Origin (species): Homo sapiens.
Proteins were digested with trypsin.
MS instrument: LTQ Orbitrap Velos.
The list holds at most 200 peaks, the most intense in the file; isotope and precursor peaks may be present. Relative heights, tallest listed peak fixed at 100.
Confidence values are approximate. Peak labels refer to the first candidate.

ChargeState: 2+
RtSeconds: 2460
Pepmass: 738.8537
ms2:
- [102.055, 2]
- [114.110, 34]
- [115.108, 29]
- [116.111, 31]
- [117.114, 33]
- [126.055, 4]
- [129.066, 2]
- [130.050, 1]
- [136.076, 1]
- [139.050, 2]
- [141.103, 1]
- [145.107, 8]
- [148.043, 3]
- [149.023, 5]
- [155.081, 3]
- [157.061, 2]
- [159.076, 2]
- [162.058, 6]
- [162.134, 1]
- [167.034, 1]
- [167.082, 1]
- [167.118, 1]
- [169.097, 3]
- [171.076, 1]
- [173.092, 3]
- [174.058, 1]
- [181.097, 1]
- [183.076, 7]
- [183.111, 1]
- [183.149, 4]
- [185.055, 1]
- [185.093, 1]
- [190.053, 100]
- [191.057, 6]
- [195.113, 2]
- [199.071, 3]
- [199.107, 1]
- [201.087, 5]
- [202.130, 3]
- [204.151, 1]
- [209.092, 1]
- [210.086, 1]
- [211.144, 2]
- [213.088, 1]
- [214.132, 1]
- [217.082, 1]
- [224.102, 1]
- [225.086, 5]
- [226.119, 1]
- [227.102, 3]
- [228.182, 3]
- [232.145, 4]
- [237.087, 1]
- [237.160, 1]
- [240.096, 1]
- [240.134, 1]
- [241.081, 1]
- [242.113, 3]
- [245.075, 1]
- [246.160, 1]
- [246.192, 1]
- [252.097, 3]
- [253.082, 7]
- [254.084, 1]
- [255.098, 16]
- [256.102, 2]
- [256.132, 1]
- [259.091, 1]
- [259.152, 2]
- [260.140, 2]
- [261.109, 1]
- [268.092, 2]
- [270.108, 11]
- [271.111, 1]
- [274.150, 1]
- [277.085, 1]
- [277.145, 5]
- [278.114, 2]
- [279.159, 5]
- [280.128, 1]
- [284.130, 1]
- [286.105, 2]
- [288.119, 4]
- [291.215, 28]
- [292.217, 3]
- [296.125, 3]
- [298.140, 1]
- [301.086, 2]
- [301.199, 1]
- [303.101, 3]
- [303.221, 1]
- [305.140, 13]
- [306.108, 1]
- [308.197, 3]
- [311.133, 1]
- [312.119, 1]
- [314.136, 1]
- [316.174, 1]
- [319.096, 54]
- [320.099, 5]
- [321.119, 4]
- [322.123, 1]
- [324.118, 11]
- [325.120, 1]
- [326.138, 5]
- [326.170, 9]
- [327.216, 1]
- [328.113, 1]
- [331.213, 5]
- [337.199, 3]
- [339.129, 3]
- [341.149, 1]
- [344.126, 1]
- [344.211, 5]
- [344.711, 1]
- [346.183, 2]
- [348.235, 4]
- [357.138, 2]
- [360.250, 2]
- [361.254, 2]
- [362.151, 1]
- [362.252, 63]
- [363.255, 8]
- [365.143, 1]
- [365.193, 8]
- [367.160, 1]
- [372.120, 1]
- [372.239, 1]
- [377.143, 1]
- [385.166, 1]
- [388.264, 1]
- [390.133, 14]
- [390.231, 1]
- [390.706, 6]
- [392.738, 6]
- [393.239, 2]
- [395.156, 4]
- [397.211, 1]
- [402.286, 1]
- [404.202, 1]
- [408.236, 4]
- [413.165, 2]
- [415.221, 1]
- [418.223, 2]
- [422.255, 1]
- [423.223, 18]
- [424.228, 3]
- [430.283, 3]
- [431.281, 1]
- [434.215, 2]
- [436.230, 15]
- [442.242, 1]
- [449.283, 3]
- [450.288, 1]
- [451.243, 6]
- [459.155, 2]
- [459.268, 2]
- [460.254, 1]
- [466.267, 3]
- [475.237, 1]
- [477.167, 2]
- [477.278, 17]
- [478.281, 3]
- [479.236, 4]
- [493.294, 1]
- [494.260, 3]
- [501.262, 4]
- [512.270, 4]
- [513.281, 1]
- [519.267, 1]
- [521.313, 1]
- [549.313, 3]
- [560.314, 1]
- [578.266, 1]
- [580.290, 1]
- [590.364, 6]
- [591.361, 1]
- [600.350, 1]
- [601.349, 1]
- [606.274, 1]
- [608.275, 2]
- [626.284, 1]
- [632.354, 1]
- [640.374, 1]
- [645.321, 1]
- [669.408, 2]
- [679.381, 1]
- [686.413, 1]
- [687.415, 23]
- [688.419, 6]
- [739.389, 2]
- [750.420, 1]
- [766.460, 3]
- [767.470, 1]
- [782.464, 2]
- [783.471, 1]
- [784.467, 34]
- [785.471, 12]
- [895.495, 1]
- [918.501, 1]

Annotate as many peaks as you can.
102.06 imm E; 114.11 reporter; 115.11 reporter; 116.11 reporter; 117.11 reporter; 145.11 tag ion; 159.08 int(AS); 162.06 a1; 167.12 int(PP-CO); 173.09 int(EA-CO); 183.08 int(EA-H2O); 183.15 int(PL-CO); 190.05 b1; 191.06 b1 M+1; 195.11 int(PP); 199.07 int(SE-H2O); 199.11 int(EP-CO); 201.09 int(EA); 209.09 int(EP-H2O); 211.14 int(PL); 217.08 int(SE); 227.10 int(EP); 255.10 b2-CH4SO; 256.10 b2-CH4SO M+1; 270.11 int(EAS-H2O); 271.11 int(EAS-H2O) M+1; 288.12 int(EAS); 291.22 y1; 292.22 y1 M+1; 296.13 int(SEP-H2O); 301.09 b2-H2O; 308.20 int(PPL); 314.14 int(SEP); 319.10 b2; 320.10 b2 M+1; 326.17 int(PLD); 362.25 y2; 363.26 y2 M+1; 372.12 b3-H2O; 390.13 b3; 392.74 y6++; 393.24 y6++ M+1; 397.21 int(PLDA); 413.17 b4-CH4SO; 423.22 int(PPLD); 424.23 int(PPLD) M+1; 459.16 b4-H2O; 459.27 y3-H2O; 460.25 y3-NH3; 477.17 b4; 477.28 y3; 478.28 y3 M+1; 494.26 int(PPLDA); 590.36 y4; 591.36 y4 M+1; 669.41 y5-H2O; 687.42 y5; 688.42 y5 M+1; 766.46 y6-H2O; 767.47 y6-H2O M+1; 784.47 y6; 785.47 y6 M+1; 895.50 y7-H2O

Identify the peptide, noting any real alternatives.
(ac)-M(ox)EASSEPPLDAK(itraq4) [firm, 99%]

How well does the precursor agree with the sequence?
Referenced to the computed m/z of 738.8541, the error is -0.5 ppm.

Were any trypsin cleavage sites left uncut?
There are none.